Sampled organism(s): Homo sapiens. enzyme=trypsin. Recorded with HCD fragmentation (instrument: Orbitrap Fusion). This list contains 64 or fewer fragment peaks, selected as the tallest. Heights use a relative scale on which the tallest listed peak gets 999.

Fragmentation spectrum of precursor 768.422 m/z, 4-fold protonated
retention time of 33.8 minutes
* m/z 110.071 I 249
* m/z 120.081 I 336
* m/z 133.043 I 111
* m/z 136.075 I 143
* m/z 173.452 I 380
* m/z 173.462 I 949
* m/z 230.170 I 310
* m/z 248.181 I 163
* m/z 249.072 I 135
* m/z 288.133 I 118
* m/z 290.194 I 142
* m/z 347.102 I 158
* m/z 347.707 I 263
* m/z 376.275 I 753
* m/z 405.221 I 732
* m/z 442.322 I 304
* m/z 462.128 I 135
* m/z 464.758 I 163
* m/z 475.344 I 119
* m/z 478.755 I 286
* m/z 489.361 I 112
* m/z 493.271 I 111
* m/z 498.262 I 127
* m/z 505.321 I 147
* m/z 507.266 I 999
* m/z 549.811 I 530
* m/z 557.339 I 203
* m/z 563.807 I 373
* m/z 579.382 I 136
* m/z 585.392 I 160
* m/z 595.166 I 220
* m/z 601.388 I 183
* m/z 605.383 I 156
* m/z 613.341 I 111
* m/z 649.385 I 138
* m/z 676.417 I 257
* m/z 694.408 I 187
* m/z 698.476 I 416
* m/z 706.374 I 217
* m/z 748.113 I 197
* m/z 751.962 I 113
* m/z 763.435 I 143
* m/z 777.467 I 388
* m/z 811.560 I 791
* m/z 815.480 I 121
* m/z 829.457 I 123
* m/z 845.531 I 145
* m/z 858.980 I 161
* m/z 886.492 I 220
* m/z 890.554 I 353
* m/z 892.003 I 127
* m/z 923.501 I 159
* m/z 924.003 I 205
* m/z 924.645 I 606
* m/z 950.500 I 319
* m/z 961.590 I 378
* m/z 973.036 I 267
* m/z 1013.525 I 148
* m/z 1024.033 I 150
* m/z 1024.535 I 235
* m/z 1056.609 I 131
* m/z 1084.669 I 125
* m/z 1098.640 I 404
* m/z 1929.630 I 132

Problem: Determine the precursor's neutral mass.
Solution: Applying (m/z − 1.00728) × 4 yields 3069.659 Da.

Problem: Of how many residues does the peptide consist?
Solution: Residues: 24.

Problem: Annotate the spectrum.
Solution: y(1) +K[+229.1629] at 376.28, y(3) +TQ at 605.38, y(4) +A at 676.42, y(5) +T at 777.47, y(6) +I at 890.55, y(7) +A at 961.59, y(8) +H at 1098.64, y(14)++ at 858.98, y(15)++ +E at 923.50, y(16)++ +V at 973.04, b(2) +[+229.1629]-VI at 442.32, b(3) +H at 579.38, b(3)++ at 290.19, b(4) +D at 694.41, b(4)++ at 347.71, b(5)++ +N[+0.9840] at 405.22, b(6)++ +F at 478.76, b(7) +G at 1013.53, b(7)++ at 507.27, b(8)++ +I at 563.81, b(9)++ +V at 613.34, b(11)++ +EG at 706.37, b(7)-H2O++ at 498.26, H immonium at 110.07, F immonium at 120.08, intact tag at 230.17, y(15)++ 13C at 924.00

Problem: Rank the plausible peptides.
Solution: {"[+229.1629]-VIHDN[+0.9840]FGIVEGLM[+15.9949]TTVHAITATQK[+229.1629]": "very high, 99%"}